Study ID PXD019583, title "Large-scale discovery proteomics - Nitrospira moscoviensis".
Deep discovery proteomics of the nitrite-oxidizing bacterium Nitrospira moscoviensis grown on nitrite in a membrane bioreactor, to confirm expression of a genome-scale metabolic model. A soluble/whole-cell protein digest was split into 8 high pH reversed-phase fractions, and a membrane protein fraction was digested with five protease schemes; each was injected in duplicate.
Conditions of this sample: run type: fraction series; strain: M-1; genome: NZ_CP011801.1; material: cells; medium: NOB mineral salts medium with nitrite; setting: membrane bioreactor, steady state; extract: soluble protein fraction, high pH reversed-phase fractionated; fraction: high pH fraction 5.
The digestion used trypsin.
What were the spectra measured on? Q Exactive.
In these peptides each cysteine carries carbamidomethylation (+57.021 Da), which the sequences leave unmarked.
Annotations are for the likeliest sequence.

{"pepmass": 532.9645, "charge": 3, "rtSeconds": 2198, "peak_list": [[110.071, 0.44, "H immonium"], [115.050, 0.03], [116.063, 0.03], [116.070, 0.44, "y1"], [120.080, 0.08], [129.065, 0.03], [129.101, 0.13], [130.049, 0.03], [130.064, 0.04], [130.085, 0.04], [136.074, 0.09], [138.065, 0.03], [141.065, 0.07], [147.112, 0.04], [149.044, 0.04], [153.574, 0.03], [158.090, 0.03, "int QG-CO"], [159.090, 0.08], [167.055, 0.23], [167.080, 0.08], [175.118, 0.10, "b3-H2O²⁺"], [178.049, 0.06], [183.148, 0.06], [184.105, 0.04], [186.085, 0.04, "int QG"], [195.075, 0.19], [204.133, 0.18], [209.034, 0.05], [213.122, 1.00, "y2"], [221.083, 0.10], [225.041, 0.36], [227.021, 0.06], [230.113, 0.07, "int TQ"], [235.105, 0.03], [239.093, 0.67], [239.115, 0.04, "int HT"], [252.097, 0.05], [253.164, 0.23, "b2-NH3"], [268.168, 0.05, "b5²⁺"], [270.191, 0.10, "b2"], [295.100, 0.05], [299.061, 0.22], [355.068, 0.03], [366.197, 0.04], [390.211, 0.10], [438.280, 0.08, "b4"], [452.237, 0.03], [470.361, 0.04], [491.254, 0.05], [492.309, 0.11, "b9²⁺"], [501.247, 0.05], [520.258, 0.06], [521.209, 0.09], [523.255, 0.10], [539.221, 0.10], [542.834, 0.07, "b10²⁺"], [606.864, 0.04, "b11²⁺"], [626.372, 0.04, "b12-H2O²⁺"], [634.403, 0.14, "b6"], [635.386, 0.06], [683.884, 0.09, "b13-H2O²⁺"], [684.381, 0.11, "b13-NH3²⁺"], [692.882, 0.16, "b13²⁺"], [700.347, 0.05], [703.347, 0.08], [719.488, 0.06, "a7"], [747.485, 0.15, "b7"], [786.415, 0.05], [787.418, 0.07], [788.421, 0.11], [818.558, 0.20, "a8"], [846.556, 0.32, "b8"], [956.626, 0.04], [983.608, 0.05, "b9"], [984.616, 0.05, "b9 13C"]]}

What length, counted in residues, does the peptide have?
15 residues in total.

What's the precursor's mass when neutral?
Neutral mass: 1595.872 Da; formula: (m/z − 1.00728) × 3.

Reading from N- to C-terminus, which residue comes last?
Proline, written P.

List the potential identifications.
1. IRPAPVLVHTQGDPP (confidence 0.99)